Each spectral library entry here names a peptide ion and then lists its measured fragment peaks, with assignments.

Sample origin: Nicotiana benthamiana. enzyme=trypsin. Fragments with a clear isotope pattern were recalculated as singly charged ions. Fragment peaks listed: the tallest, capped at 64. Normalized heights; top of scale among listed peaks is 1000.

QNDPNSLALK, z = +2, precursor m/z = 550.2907
[101.0708] 189 (a1)
[110.0712] 45
[120.0807] 123
[128.1069] 44
[129.0657] 51
[129.1021] 256 (y1-H2O)
[130.0862] 153 (y1-NH3)
[136.0755] 64
[143.1178] 283
[147.1127] 368 (y1)
[158.0923] 45
[171.0763] 100
[171.1126] 142
[175.1188] 86
[177.1022] 65
[181.0607] 51
[189.0868] 103
[198.0871] 80
[212.1027] 77
[217.0819] 115
[221.1286] 48
[225.0982] 57 (b2-H2O)
[226.0823] 218 (b2-NH3)
[228.1342] 53
[230.0769] 48
[243.1088] 59 (b2)
[260.1969] 158 (y2)
[312.1550] 54
[324.0821] 60
[331.1247] 109
[331.2341] 158 (y3)
[340.1254] 115 (b3-H2O)
[341.1084] 87 (b3-NH3)
[363.2130] 56 (y7-NH3^2)
[402.1620] 46
[444.3185] 64 (y4)
[492.2413] 55
[504.2642] 60
[531.3498] 93 (y5)
[554.2850] 43
[563.2791] 129
[645.3932] 151 (y6)
[668.3724] 113
[700.3868] 417
[709.4364] 43
[723.3091] 92
[724.3104] 257
[725.4169] 47 (y7-NH3)
[742.4453] 1000 (y7)
[771.4227] 99
[822.3712] 161 (b8-H2O)
[838.4756] 98
[857.4696] 181 (y8)
[857.4761] 47
[871.3785] 47
[885.4698] 149
[925.5438] 90
[927.3992] 61
[928.3993] 465
[935.4570] 58 (b9-H2O)
[971.5140] 91 (y9)
[1064.5377] 56
[1081.5627] 731
[1098.5737] 93
P(correct): 99%

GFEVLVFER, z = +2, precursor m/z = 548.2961
[101.0710] 39
[102.0549] 143 (imm. E)
[110.0713] 76
[112.1120] 47
[120.0807] 710 (imm. F)
[123.0806] 31
[129.1022] 167
[130.0863] 85
[136.0756] 153
[143.1179] 43
[147.1128] 171
[157.1338] 28
[158.0927] 32 (y1-NH3)
[159.0914] 74
[169.0861] 29
[173.1284] 141
[175.1189] 239 (y1)
[177.1022] 938 (a2)
[183.1130] 52
[183.1490] 38
[185.1650] 62 (internal VL-CO)
[197.1286] 28
[199.1802] 36
[201.1233] 191 (internal EV-CO)
[205.0971] 582 (b2)
[207.1128] 101
[211.1807] 32
[213.1592] 38 (internal VL)
[215.1391] 37
[217.0820] 29
[218.1496] 39
[219.1492] 34
[227.1390] 49
[229.1182] 80 (internal EV)
[233.1647] 49
[239.1755] 30
[244.1655] 71
[260.1971] 34
[277.1182] 60 (internal FE)
[294.1812] 46
[304.1611] 79 (y2)
[324.1921] 33
[334.1398] 414 (b3)
[383.1931] 35
[405.2126] 44 (a4)
[433.2043] 159 (b4)
[447.2231] 33
[451.2298] 336 (y3)
[480.2592] 48
[546.2941] 28 (b5)
[550.2981] 583 (y4)
[614.3626] 31
[619.3476] 29
[639.3257] 35
[645.3635] 32 (b6)
[663.3821] 1000 (y5)
[713.4941] 29
[762.4503] 657 (y6)
[858.4694] 42
[873.4851] 73 (y7-H2O)
[891.4925] 517 (y7)
[1034.4158] 78
[1356.7607] 54
[1425.5903] 51
P(correct): 99%